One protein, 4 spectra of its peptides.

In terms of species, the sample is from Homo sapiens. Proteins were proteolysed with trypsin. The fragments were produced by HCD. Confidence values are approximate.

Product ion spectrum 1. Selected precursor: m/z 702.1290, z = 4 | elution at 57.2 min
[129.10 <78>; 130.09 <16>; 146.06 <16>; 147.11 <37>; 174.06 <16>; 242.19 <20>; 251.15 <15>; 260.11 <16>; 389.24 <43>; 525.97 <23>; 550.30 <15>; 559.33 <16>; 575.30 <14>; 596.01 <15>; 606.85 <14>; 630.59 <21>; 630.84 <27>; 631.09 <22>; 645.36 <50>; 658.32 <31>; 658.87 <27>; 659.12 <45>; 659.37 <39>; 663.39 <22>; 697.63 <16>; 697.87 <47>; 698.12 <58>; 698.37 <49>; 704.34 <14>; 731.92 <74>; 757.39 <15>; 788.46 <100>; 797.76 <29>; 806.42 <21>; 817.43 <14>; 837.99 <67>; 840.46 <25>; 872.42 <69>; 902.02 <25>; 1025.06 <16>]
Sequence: [Acetyl]-MIKNEVDMQVLHLLGPKLEADLEK
Confidence in the match: 99%
Alternative assignments: none
Fragment assignments:
| m/z | ion |
|---|---|
| 129.10 | y1-H2O |
| 130.09 | y1-NH3 |
| 146.06 | a1 |
| 147.11 | y1 |
| 174.06 | b1 |
| 242.19 | internal-IK |
| 251.15 | internal-LH |
| 260.11 | internal-MQ |
| 389.24 | y3 |
| 525.97 | y14^3+ |
| 550.30 | y10^2+ |
| 575.30 | y5 |
| 606.85 | y11^2+ |
| 630.59 | y22^4+ |
| 630.84 | y22^4+ M+1 |
| 631.09 | y22^4+ M+2 |
| 645.36 | y17^3+ |
| 658.32 | b5 |
| 658.87 | y23^4+ |
| 659.12 | y23^4+ M+1 |
| 659.37 | y23^4+ M+2 |
| 663.39 | y12^2+ |
| 697.63 | prec-H2O^4+ |
| 697.87 | prec-NH3^4+ |
| 698.12 | prec-NH3^4+ M+1 |
| 698.37 | prec-NH3^4+ M+2 |
| 704.34 | y6 |
| 731.92 | y13^2+ |
| 757.39 | b6 |
| 788.46 | y14^2+ |
| 797.76 | y21^3+ |
| 806.42 | b21^3+ |
| 817.43 | y7 |
| 837.99 | y15^2+ |
| 840.46 | y22^3+ |
| 872.42 | b7 |
| 902.02 | y16^2+ |
| 1025.06 | y18^2+ |

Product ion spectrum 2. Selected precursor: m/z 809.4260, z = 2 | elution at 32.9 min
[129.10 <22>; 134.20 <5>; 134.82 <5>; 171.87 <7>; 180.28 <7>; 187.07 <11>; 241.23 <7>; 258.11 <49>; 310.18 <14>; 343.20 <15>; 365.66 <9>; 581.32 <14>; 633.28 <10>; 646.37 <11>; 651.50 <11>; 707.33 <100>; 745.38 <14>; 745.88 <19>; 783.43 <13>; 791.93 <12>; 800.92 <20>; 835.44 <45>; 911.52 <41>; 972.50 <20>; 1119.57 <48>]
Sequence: GEALKFHKPGENYK
Confidence in the match: 99%
Alternative assignments: none
Fragment assignments:
| m/z | ion |
|---|---|
| 129.10 | y1-H2O |
| 187.07 | b2 |
| 258.11 | b3 |
| 310.18 | y2 |
| 646.37 | b6 |
| 707.33 | y6 |
| 783.43 | b7 |
| 800.92 | prec-NH3^2+ |
| 835.44 | y7 |
| 911.52 | b8 |
| 972.50 | y8 |
| 1119.57 | y9 |

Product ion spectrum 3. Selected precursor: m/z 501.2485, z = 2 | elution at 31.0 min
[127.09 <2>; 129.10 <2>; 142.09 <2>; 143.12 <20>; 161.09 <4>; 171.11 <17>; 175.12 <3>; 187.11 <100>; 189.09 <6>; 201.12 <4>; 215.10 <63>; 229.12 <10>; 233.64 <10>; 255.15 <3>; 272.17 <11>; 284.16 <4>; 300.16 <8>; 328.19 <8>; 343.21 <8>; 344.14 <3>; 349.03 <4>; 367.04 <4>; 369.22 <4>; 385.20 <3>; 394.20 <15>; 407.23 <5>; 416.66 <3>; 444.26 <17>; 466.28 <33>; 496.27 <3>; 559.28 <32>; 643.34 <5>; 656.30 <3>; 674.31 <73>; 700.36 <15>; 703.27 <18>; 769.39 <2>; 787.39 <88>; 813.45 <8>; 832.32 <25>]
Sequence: DVLN[Deamidated]DTAPR
Confidence in the match: 99%
Alternative assignments: none
Fragment assignments:
| m/z | ion |
|---|---|
| 175.12 | y1 |
| 187.11 | a2 |
| 201.12 | internal-LN[Deamidated]-CO |
| 215.10 | b2 |
| 229.12 | internal-LN[Deamidated] |
| 255.15 | y2-NH3 |
| 272.17 | y2 |
| 328.19 | b3 |
| 343.21 | y3 |
| 344.14 | internal-LN[Deamidated]D |
| 385.20 | y7-H2O^2+ |
| 394.20 | y7^2+ |
| 444.26 | y4 |
| 559.28 | y5 |
| 656.30 | y6-H2O |
| 674.31 | y6 |
| 769.39 | y7-H2O |
| 787.39 | y7 |

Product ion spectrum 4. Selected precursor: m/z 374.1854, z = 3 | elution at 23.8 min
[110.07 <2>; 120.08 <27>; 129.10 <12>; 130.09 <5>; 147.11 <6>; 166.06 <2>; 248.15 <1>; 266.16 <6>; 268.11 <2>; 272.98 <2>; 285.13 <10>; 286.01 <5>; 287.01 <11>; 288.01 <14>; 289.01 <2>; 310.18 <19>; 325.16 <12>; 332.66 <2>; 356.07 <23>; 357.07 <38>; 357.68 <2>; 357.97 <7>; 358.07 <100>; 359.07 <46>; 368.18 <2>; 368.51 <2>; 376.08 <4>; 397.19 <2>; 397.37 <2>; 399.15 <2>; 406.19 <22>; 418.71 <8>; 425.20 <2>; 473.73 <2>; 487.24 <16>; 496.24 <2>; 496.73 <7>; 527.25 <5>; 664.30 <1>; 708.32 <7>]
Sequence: FHKPGEN[Deamidated]YK
Confidence in the match: 99%
Alternative assignments: none
Fragment assignments:
| m/z | ion |
|---|---|
| 110.07 | Imm-H |
| 120.08 | Imm-F |
| 129.10 | y1-H2O |
| 130.09 | y1-NH3 |
| 147.11 | y1 |
| 285.13 | b2 |
| 310.18 | y2 |
| 325.16 | y8^3+ |
| 368.18 | prec-H2O^3+ |
| 368.51 | prec-NH3^3+ |
| 397.19 | b7-H2O^2+ |
| 399.15 | internal-PGEN[Deamidated] |
| 406.19 | b7^2+ |
| 418.71 | y7^2+ |
| 425.20 | y3 |
| 487.24 | y8^2+ |
| 708.32 | y6 |

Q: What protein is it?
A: Glutamine--tRNA ligase (QARS1, P47897).

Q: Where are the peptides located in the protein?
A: MIKNEVDMQVLHLLGPKLEADLEK (164-187), GEALKFHKPGENYK (226-239), FHKPGENYK (231-239), DVLNDTAPR (559-567).

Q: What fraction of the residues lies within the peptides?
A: 6% coverage, from 47 of 775 residues.